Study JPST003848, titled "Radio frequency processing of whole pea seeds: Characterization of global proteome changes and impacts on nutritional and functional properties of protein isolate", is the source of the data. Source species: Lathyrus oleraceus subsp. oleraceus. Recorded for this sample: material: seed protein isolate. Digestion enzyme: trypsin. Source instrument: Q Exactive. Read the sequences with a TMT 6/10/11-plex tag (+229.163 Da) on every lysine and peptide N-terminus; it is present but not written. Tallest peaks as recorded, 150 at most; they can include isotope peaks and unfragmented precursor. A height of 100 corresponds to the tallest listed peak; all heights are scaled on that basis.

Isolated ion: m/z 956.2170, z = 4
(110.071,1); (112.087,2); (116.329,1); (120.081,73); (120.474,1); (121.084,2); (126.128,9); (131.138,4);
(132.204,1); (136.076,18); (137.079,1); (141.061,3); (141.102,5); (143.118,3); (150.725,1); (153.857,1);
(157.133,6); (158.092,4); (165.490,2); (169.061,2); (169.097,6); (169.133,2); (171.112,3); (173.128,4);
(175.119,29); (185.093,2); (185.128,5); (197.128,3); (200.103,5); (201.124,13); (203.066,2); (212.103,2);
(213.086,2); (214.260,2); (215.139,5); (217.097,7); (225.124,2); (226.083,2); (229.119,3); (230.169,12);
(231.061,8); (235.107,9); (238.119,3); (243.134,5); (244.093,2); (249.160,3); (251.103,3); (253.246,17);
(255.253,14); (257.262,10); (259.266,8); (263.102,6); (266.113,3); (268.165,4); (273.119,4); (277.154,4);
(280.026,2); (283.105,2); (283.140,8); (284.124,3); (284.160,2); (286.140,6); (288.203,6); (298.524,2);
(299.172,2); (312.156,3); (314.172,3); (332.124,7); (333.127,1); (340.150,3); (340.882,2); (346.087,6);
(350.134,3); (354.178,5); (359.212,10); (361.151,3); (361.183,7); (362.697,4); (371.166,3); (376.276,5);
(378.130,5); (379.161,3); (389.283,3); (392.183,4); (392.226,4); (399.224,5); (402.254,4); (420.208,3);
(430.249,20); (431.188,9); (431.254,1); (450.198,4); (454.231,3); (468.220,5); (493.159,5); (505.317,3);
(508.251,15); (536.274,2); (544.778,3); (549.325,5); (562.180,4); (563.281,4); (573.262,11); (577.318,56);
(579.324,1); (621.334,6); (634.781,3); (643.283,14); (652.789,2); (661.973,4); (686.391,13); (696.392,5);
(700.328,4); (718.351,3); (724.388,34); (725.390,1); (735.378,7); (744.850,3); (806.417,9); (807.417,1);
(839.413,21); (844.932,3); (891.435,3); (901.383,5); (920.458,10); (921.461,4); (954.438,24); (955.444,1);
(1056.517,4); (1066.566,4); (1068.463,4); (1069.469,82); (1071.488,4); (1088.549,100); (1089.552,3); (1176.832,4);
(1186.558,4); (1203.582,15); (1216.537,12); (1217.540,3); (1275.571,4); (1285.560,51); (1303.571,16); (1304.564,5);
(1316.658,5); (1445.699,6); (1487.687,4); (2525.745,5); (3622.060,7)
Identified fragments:
175.119: y1+ +R
361.183: y3+ +AD
508.251: y4+ +F
621.334: y5+ +L
735.378: y6+ +N
806.417: y7+ +A
920.458: y8+ +N
1088.549: y10+ +PA
544.778: y10++
1203.582: y11+ +D
1316.658: y12+ +L
1445.699: y13+ +E
359.212: b1+ +E
430.249: b2+ +A
577.318: b3+ +F
724.388: b4+ +F
839.413: b5+ +D
954.438: b6+ +D
1069.469: b7+ +D
1216.537: b8+ +F
1303.571: b9+ +S
1487.687: b11+ +LA
158.092: y1-NH3+
273.119: y2-NH3+
718.351: y6-NH3+
1186.558: y11-NH3+
1285.560: b9-H2O+
402.254: a2+
549.325: a3+
696.392: a4+
1275.571: a9+
141.102: int(PA-CO)
143.118: int(AV-CO)
157.133: int(LA-CO)
169.097: int(PA)
171.112: int(AV)
173.128: int(SL-CO)
185.093: int(DP-CO)
185.128: int(LA)
200.103: int(QA)
201.124: int(SL)
203.066: int(DD-CO)
213.086: int(DP)
215.139: int(IE-CO)
217.097: int(FS-H2O)
225.124: int(IE-H2O)
229.119: int(DL)
231.061: int(DD)
235.107: int(FS)
243.134: int(IE)
249.160: int(LY-CO)
251.103: int(YS)
263.102: int(FD)
277.154: int(LY)
283.140: int(PAN)
284.124: int(DPA)
286.140: int(AVD)
299.172: int(ANL)
314.172: int(AIE)
332.124: int(DFS-H2O)
346.087: int(DDD)
350.134: int(DFS)
354.178: int(PANA)
361.151: int(YSQ-H2O)
371.166: int(ANAN)
378.130: int(FDD)
379.161: int(YSQ)
392.183: int(DLY)
399.224: int(LAVD)
450.198: int(YSQA)
468.220: int(PANAN)
493.159: int(FDDD)
112.087: imm R-NH3
120.081: imm F
136.076: imm Y
230.169: whole tag
126.128: reporter ion
131.138: reporter ion
121.084: imm F M+1
137.079: imm Y M+1
333.127: int(DFS-H2O) M+1
431.254: b2+ M+1
725.390: b4+ M+1
807.417: y7+ M+1
921.461: y8+ M+1
955.444: b6+ M+1
1089.552: y10+ M+1
1217.540: b8+ M+1
1304.564: b9+ M+1
Assignment: EAFFDDDFSLAVDLYSQAIELDPANANLFADR 0.99
Mods: only the fixed ones | Theoretical neutral mass: 3820.8311 Da | Intensity explained: 78% | From protein: Protein SGT1 homolog (KIW84_025385, A0A9D5BD51) | Residues: 11-42 | Taxon: Pisum sativum | Observed mass: 3820.839 Da